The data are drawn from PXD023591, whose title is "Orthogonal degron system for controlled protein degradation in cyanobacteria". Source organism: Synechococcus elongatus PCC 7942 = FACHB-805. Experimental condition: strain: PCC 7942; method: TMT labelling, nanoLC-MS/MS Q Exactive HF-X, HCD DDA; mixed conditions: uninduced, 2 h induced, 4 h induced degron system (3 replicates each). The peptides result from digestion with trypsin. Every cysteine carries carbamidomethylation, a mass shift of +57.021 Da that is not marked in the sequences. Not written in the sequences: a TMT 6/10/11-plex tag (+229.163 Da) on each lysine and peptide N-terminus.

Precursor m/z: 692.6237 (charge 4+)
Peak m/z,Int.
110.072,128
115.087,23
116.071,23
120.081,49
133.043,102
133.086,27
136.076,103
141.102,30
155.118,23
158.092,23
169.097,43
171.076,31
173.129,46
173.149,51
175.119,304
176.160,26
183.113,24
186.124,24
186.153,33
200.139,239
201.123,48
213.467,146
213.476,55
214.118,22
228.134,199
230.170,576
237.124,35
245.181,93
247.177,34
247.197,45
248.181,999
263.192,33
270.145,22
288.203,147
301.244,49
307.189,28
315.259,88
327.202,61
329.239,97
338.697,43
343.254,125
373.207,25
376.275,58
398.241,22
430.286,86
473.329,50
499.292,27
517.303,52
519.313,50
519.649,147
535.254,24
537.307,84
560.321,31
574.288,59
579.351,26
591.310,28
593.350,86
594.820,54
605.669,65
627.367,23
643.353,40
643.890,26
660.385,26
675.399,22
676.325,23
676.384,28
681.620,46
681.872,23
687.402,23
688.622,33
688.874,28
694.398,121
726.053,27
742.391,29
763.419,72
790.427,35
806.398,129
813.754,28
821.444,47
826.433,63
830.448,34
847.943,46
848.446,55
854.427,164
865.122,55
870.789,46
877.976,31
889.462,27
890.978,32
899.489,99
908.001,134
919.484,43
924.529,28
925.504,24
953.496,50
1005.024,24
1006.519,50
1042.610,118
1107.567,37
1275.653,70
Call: VTYTCVPGKDDTVNVTIRDR
Chance of being right: 0.99
Modifications: only the fixed ones | Formula: C113[13C]8H201N31[15N]2O38S | Theoretical neutral mass: 2766.4740 Da | Mass error: -3.0 ppm | Explained intensity: 37% | Backbone bonds with an ion: 12 of 19
What each peak is: 175.119 = y1, 660.385 = y5, 537.307 = y9 2+, 594.820 = y10 2+, 908.001 = y14 2+, 605.669 = y14 3+, 813.754 = y19 3+, 329.239 = b1, 430.286 = b2, 593.350 = b3, 694.398 = b4, 854.427 = b5, 953.496 = b6, 1107.567 = b8, 790.427 = b10 2+, 847.943 = b11 2+, 1005.024 = b14 2+, 865.122 = b19 3+, 158.092 = y1-NH3, 643.353 = y5-NH3, 899.489 = y14-NH3 2+, 676.384 = b4-H2O, 889.462 = b12-H2O 2+, 301.244 = a1, 826.433 = a5, 925.504 = a6, 627.367 = int(PGKD), 742.391 = int(PGKDD), 133.043 = imm. C(cam), 136.076 = imm. Y, 230.170 = intact tag, 848.446 = b11 2+ isotope